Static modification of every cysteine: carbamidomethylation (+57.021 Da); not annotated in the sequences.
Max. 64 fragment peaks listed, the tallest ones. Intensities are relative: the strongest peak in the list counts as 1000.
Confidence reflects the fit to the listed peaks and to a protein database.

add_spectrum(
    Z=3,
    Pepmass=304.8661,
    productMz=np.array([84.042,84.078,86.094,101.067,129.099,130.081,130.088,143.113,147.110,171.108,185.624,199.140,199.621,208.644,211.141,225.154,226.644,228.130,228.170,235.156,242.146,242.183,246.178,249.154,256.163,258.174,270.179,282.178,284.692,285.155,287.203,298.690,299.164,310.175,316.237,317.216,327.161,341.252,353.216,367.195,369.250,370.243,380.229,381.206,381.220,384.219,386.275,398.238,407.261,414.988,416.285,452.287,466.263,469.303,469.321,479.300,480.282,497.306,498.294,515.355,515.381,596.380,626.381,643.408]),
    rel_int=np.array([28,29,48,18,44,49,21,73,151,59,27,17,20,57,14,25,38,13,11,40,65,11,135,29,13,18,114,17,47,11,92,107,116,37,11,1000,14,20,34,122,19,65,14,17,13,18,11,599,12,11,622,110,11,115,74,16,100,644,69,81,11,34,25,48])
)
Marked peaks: y1 (147.110), y2 (246.178), y3 (317.216), y4 (416.285), y4^2 (208.644), y5 (515.355), y5^2 (258.174), y6 (643.408), y8^2 (407.261), b3 (270.179), b4 (398.238), b5 (497.306), b6 (596.380), y1-NH3 (130.088), y2-H2O (228.170), y6-NH3 (626.381), y7-NH3^2 (370.243), b4-H2O (380.229), b4-NH3 (381.206), b5-H2O (479.300), b5-NH3 (480.282), a3 (242.183), internal VVAV (369.250), L/I immonium (86.094)
Interpretation: VGLQVVAVK
Reliability: 0.99
Mods: none | Elemental formula: C42H77N11O11 | Bonds covered: 7 of 8 | Source protein: 60 kDa heat shock protein, mitochondrial (HSPD1, P10809) | Position in protein: 293-301 | Taxon: Homo sapiens | Measured neutral mass: 911.576 Da | Order not fixed by the main ion series: G2-L3

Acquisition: The sample was sourced from Homo sapiens. Experimental condition: strain: 201B7 induced pluripotent stem cell line (passage 32); material: cell lysate tryptic digest. The digestion used trypsin. Run on TripleTOF 5600.